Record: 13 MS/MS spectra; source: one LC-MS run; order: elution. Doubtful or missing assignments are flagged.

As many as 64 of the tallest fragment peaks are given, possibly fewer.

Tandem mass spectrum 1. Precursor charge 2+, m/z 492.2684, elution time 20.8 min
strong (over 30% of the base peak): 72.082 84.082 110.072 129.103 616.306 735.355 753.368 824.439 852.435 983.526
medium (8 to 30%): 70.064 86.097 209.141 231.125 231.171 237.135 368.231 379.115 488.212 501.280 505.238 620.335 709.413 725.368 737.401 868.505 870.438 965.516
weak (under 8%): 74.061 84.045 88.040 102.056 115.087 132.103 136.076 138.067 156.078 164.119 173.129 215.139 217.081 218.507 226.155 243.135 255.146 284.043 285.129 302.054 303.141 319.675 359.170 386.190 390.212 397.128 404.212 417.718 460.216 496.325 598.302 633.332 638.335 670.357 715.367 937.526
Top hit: DSREKHVL
Confidence: strong, 95%
Precursor neutral mass: 982.522 Da
Explained peaks:
m/z 72.082: imm. V
m/z 84.045: imm. E-H2O
m/z 84.082: imm. K-NH3
m/z 86.097: imm. L/I
m/z 88.040: a1
m/z 102.056: imm. E
m/z 110.072: imm. H
m/z 132.103: y1
m/z 209.141: int HV-CO
m/z 231.171: y2
m/z 237.135: int HV
m/z 359.170: b3
m/z 368.231: y3
m/z 417.718: b7-H2O++
m/z 460.216: a4
m/z 488.212: b4
m/z 496.325: y4
m/z 501.280: int SREK
m/z 598.302: b5-H2O
m/z 616.306: b5
m/z 725.368: a6
m/z 735.355: b6-H2O
m/z 753.368: b6
m/z 824.439: a7
m/z 852.435: b7
m/z 868.505: y7
m/z 983.526: prec

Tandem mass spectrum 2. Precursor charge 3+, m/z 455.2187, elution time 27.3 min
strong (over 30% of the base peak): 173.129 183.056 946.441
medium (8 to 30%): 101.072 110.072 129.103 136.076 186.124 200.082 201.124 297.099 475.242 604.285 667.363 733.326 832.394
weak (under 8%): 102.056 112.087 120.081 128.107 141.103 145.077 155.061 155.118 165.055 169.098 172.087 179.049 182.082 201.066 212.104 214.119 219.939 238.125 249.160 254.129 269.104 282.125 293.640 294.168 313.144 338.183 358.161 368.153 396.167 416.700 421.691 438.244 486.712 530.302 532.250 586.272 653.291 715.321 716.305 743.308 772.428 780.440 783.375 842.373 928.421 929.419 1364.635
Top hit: unidentified
Precursor neutral mass: 1362.634 Da

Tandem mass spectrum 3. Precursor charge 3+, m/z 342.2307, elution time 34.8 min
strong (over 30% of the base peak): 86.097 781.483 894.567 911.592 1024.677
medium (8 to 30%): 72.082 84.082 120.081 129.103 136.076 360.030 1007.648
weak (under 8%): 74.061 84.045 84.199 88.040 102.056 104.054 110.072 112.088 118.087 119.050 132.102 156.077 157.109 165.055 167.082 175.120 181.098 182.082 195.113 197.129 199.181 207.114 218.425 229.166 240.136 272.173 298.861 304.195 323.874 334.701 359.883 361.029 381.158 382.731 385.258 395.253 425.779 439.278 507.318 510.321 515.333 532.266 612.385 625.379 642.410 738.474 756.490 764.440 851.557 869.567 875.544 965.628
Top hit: no reliable match
Precursor neutral mass: 1023.670 Da

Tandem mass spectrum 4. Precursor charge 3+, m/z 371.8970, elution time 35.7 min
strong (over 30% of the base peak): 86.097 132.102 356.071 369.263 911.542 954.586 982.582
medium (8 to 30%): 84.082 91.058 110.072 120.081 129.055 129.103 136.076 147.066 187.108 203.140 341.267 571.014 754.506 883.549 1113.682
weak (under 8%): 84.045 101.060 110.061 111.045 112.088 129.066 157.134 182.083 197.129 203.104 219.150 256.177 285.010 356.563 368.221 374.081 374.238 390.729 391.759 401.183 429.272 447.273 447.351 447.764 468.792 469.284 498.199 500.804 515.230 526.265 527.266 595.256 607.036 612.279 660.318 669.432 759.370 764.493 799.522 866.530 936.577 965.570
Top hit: VRKRLEEAL
Confidence: weak, 60%
Also possible: RVREKLEAL (very weak, 10%)
More than one sequence is compatible with the scan.
Precursor neutral mass: 1112.669 Da
Explained peaks (top candidate):
m/z 84.045: imm. E-H2O
m/z 84.082: imm. K-NH3
m/z 86.097: imm. L/I
m/z 112.088: imm. R-NH3
m/z 132.102: y1
m/z 203.140: y2
m/z 256.177: b2
m/z 391.759: b6++
m/z 447.273: b7-H2O++
m/z 447.764: b7-NH3++
m/z 764.493: b6-H2O
m/z 883.549: a7
m/z 911.542: b7
m/z 954.586: a8
m/z 982.582: b8
m/z 1113.682: prec

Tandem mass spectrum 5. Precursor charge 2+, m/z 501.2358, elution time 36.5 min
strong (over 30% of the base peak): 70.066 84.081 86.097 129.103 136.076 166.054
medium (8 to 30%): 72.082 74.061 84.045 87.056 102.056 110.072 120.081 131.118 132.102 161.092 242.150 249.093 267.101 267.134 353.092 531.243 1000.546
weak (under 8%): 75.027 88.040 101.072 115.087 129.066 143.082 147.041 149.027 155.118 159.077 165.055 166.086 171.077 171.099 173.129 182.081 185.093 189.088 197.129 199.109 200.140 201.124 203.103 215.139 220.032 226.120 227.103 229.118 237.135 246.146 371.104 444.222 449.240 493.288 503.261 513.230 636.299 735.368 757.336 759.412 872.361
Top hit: TSDKGFVTM(+15.99)
Confidence: strong, 90%
From protein: ATP-dependent RNA helicase DDX50 (DDX50, Q9BQ39)
Protein's organism: Homo sapiens
Precursor neutral mass: 1000.457 Da
Explained peaks:
m/z 72.082: imm. V
m/z 74.061: a1
m/z 84.081: imm. K-NH3
m/z 88.040: imm. D
m/z 102.056: y1-CH4SO
m/z 120.081: imm. F
m/z 161.092: a2
m/z 166.054: y1
m/z 171.077: b2-H2O
m/z 189.088: b2
m/z 203.103: y2-CH4SO
m/z 249.093: y2-H2O
m/z 267.101: y2
m/z 449.240: y4-CH4SO
m/z 636.299: b6
m/z 735.368: b7

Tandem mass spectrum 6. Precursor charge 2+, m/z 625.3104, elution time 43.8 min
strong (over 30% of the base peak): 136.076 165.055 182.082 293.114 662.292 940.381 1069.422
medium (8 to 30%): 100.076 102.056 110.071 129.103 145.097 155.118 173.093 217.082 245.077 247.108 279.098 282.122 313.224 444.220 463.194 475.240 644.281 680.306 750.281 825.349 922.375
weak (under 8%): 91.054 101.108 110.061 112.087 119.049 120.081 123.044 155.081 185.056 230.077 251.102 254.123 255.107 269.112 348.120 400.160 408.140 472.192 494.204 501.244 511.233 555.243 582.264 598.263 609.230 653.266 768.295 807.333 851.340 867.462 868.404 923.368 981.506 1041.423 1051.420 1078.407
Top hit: KIAPVENDNSY
Confidence: weak, 55%
Precursor neutral mass: 1248.606 Da
Explained peaks:
m/z 101.108: a1
m/z 102.056: imm. E
m/z 136.076: imm. Y
m/z 182.082: y1
m/z 251.102: y2-H2O
m/z 269.112: y2
m/z 313.224: b3
m/z 555.243: int PVEND
m/z 867.462: b8
m/z 981.506: b9

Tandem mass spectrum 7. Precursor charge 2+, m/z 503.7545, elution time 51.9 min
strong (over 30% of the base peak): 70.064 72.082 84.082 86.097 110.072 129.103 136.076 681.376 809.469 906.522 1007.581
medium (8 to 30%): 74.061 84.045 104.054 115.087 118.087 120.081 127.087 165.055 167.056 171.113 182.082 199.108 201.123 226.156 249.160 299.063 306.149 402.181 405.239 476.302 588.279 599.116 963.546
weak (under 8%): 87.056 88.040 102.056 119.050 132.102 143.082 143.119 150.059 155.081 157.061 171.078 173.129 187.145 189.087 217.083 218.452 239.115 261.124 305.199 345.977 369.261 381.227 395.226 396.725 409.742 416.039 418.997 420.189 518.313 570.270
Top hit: AAYIPAHTY
Confidence: moderate, 70%
Precursor neutral mass: 1005.494 Da
Explained peaks:
m/z 70.064: imm. P
m/z 74.061: imm. T
m/z 86.097: imm. L/I
m/z 110.072: imm. H
m/z 115.087: a2
m/z 136.076: imm. Y
m/z 143.082: b2
m/z 182.082: y1
m/z 306.149: b3
m/z 402.181: y3-H2O
m/z 420.189: y3
m/z 570.270: y5-H2O
m/z 588.279: y5

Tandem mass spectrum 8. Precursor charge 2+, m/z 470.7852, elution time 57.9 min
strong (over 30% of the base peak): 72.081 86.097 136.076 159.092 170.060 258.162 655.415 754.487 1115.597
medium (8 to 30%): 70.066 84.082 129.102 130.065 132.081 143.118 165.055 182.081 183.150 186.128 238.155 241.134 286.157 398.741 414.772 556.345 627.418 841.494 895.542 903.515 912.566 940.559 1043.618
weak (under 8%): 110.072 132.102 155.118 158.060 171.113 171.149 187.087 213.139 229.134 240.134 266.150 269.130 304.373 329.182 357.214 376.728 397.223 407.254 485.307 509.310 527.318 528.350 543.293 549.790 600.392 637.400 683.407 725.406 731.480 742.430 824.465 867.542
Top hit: none found
Precursor neutral mass: 939.556 Da

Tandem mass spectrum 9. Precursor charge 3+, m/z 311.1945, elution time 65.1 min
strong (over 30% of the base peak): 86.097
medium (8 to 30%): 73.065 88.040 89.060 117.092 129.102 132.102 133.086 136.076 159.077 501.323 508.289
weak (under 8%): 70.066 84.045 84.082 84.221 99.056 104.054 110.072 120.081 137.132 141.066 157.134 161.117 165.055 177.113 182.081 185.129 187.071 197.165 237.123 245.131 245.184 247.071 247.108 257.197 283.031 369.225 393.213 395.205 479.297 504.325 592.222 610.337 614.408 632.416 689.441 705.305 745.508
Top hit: no peptide assigned
Precursor neutral mass: 930.562 Da

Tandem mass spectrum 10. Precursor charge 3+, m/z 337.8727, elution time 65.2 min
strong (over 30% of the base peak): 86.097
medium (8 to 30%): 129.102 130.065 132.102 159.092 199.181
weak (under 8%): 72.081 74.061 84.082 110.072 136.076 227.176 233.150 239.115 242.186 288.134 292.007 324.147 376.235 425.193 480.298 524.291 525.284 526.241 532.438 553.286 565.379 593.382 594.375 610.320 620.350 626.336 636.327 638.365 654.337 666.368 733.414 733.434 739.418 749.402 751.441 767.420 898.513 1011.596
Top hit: LLKTHWTL
Confidence: strong, 90%
Precursor neutral mass: 1010.596 Da
Explained peaks:
m/z 74.061: imm. T
m/z 84.082: imm. K-NH3
m/z 86.097: imm. L/I
m/z 110.072: imm. H
m/z 132.102: y1
m/z 159.092: imm. W
m/z 199.181: a2
m/z 227.176: b2
m/z 233.150: y2
m/z 239.115: int TH
m/z 242.186: int LK
m/z 288.134: int WT
m/z 324.147: int HW
m/z 425.193: int THW
m/z 526.241: int THWT
m/z 553.286: int KTHW
m/z 565.379: a5
m/z 593.382: b5
m/z 767.420: y6-H2O
m/z 898.513: y7
m/z 1011.596: prec

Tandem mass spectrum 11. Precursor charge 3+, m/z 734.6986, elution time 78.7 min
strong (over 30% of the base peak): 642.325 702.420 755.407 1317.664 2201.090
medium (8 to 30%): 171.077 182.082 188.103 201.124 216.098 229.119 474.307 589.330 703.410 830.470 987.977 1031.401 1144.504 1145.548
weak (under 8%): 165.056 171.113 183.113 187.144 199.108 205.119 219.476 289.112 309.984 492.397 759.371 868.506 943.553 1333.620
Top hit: IDPTGTYHGDSDLQLDRISV
Confidence: strong, 90%
From protein: Tubulin beta chain (TUBB, P07437)
Protein's organism: Homo sapiens
Precursor neutral mass: 2201.074 Da
Explained peaks:
m/z 201.124: a2
m/z 205.119: y2
m/z 229.119: b2
m/z 474.307: y4
m/z 589.330: y5
m/z 702.420: y6
m/z 830.470: y7
m/z 943.553: y8
m/z 1144.504: b11
m/z 1317.664: y12

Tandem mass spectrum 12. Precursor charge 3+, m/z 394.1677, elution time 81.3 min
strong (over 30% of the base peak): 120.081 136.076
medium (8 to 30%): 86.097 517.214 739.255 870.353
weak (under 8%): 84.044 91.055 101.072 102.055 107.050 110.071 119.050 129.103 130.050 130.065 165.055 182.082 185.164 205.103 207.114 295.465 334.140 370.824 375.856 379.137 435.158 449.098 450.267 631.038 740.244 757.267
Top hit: no confident match
Precursor neutral mass: 1179.481 Da

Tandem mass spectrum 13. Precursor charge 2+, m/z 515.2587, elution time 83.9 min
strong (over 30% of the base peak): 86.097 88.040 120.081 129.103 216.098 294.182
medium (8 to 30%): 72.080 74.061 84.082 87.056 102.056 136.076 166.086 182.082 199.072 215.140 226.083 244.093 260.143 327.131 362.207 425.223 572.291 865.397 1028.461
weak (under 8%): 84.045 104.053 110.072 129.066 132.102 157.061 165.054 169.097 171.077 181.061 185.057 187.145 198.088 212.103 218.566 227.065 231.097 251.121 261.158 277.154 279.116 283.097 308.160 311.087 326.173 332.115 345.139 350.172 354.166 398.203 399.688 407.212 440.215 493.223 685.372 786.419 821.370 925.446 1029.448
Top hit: NETIFMKF
Confidence: very strong, 98%
From protein: Protein SIX6OS1 (SIX6OS1, Q8N1H7)
Protein's organism: Homo sapiens
Precursor neutral mass: 1028.503 Da
Explained peaks:
m/z 74.061: imm. T
m/z 84.045: imm. E-H2O
m/z 84.082: imm. K-NH3
m/z 86.097: imm. L/I
m/z 87.056: a1
m/z 102.056: imm. E
m/z 104.053: imm. M
m/z 120.081: imm. F
m/z 166.086: y1
m/z 187.145: int TI-CO
m/z 215.140: int TI
m/z 216.098: a2
m/z 226.083: b2-H2O
m/z 227.065: b2-NH3
m/z 231.097: int ET
m/z 244.093: b2
m/z 251.121: int FM-CO
m/z 260.143: int MK
m/z 261.158: int IF
m/z 277.154: y2-NH3
m/z 279.116: int FM
m/z 294.182: y2
m/z 327.131: b3-H2O
m/z 345.139: b3
m/z 362.207: int TIF
m/z 407.212: y3-H2O
m/z 425.223: y3
m/z 440.215: b4-H2O
m/z 572.291: y4
m/z 685.372: y5
m/z 786.419: y6

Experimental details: In terms of species, the sample is from Homo sapiens. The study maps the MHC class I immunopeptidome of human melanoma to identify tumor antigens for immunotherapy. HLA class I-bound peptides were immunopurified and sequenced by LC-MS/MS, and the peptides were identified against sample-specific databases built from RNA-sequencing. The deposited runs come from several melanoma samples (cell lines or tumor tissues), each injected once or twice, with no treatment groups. Enzyme field: none; sample not digested. Mass spectrometer: orbitrap.